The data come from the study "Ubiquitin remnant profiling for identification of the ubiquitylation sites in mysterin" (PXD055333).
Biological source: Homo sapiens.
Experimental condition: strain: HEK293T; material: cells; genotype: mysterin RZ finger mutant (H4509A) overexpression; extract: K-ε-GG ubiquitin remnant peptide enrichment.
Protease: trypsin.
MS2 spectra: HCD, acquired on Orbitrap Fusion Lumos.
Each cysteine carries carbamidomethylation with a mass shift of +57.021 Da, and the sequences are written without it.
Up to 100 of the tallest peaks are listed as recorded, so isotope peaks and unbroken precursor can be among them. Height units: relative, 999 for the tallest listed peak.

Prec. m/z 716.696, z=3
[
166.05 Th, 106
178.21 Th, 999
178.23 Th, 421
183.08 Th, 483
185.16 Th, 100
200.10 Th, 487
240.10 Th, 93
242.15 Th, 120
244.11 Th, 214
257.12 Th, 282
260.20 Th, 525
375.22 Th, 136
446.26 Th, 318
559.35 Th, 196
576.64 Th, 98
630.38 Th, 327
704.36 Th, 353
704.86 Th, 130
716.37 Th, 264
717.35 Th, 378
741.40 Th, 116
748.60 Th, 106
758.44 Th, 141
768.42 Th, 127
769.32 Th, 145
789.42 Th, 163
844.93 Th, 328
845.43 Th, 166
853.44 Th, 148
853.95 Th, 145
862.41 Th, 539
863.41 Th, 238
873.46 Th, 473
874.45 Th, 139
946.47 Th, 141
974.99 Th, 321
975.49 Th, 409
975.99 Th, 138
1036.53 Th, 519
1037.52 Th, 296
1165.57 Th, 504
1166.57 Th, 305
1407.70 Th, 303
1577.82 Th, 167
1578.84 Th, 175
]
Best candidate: AQGWQGLK[GG]EYDQALADLK
Assignment confidence: 0.99
Modified residues: a diglycine remnant of ubiquitin on K8
Chemical formula: C95H146N26O31
Calculated monoisotopic mass: 2147.0647 Da
Intensity explained: 67%
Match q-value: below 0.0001
Protein: Peptidyl-prolyl cis-trans isomerase D (PPID, Q08752)
Order not fixed by the main ion series: A1-Q2, G6-L7, L17-K18
Fragment matches: 183.08 -> b2-17; 200.10 -> b2; 240.10 -> b3-17; 244.11 -> int(GW); 257.12 -> b3; 260.20 -> y2; 375.22 -> y3; 446.26 -> y4; 559.35 -> y5; 630.38 -> y6; 704.36 -> y11^2; 704.86 -> y11^2 isotope; 741.40 -> y7-17; 758.44 -> y7; 789.42 -> y13^2; 844.93 -> y14-17^2; 845.43 -> y14-17^2 isotope; 853.44 -> y14^2; 853.95 -> y14^2 isotope; 873.46 -> y8; 946.47 -> y15^2; 974.99 -> y16^2; 975.49 -> y16^2 isotope; 975.99 -> y16^2 2nd isotope; 1036.53 -> y9; 1165.57 -> y10; 1166.57 -> y10 isotope; 1407.70 -> y11; 1577.82 -> y13; 1578.84 -> y13 isotope